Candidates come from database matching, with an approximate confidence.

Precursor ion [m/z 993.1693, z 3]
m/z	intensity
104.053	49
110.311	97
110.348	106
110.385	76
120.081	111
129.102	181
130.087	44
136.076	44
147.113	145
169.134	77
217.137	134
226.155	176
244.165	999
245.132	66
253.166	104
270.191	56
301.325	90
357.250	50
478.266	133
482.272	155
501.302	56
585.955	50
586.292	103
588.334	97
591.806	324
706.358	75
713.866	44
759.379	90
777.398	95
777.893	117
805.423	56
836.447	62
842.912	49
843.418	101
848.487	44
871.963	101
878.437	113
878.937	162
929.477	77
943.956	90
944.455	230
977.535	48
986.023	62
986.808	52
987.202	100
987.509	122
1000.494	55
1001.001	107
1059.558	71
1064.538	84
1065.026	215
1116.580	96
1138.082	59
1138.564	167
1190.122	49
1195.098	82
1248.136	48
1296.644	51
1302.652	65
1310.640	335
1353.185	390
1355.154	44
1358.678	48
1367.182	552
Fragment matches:
1367.182,y26++
129.102,y1-H2O
147.113,y1
217.137,a2
478.266,y4
120.081,F immonium
871.963,y17++
1116.580,y21++
929.477,y18++
706.358,y6
1059.558,y20++
245.132,b2
1302.652,y25++
986.023,y19++
836.447,y16++
805.423,y7
104.053,M immonium
1190.122,y22++
1358.678,y26-NH3++
130.087,y1-NH3
136.076,Y immonium
Call: IMEGPAFNFLDAPAVRVTGADVPMPYAK (90%)
Modifications: none; Precursor mass error: -0.6 ppm; Share of listed intensity explained: 28%; Protein match: Pyruvate dehydrogenase E1 component subunit beta, mitochondrial (Pdhb, Q9D051); Position in protein: 309-336; Taxon: Mus musculus; Observed mass: 2976.486 Da; Stretches of unproven order: I1-M2, G4-A6, P13-D21, P23-M24, P25-A27
Probably mixed in: LRPDRVAMQDATAQMAMLQFISSGLPK, 3+, precursor 992.51. Ions: y2 244.165, b2 270.191, y3 357.250, b4 482.272, y5 501.302, y6 588.334, y8 848.487

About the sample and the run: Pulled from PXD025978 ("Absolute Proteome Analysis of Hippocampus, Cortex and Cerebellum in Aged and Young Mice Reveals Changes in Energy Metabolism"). The material is from Mus musculus. The sample: strain: C57BL/10J; extract: SDS lysate, MED FASP LysC and trypsin digest. The protease used was trypsin. Fragmentation by HCD; spectra measured on Q Exactive HF.